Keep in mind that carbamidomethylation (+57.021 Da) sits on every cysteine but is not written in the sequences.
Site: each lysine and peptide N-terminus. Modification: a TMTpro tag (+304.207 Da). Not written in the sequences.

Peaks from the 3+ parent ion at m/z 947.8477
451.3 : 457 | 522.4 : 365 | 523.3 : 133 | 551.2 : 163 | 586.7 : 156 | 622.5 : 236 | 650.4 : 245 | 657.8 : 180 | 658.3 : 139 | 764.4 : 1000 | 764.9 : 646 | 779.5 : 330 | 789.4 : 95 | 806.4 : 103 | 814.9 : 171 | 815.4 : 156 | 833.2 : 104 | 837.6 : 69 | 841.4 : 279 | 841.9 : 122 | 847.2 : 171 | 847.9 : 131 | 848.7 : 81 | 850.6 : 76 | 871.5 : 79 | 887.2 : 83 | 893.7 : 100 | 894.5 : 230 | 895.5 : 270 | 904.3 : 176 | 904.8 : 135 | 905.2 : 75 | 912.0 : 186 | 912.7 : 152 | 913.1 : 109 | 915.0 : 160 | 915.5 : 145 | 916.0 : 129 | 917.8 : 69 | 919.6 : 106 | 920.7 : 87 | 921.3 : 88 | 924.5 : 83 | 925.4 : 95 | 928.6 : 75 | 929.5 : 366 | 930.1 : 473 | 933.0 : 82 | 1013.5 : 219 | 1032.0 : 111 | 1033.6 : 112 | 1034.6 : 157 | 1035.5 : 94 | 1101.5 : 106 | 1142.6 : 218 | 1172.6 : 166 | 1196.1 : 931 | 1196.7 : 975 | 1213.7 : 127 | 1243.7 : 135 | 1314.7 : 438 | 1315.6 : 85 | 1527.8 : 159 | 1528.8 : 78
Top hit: FAPPAELAAAANVTAEAYEQAK
Match probability: 0.99
Calculated monoisotopic mass: 2840.5206 Da
Error: +0.3 ppm
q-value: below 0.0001
Species: Streptomyces formicae
Order not shown by the fragments: F1-A8, A11-V13, A17-Y18
Ion assignments:
451.3: y1
522.4: y2
650.4: y3
779.5: y4
1013.5: y6
1142.6: y7
1213.7: y8
1314.7: y9
1101.5: b8
1172.6: b9
1243.7: b10
814.9: b14²⁺
850.6: b15²⁺
915.0: b16²⁺
1032.0: b18²⁺
924.5: y5-H2O
657.8: b11²⁺ or y9²⁺
764.4: y11²⁺ or b13²⁺
1196.1: b21²⁺ or y21²⁺
1527.8: y11 or b13
1315.6: y9 iso1

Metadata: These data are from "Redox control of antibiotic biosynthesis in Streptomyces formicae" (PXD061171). Organism: Streptomyces formicae. Sample details: material: whole-cell biomass; medium: SFM agar; time: 5 days growth. Proteins were proteolysed with trypsin. Fragment spectra were generated by CID and measured on Orbitrap Eclipse. Expect fragment mass errors of up to 0.5 m/z.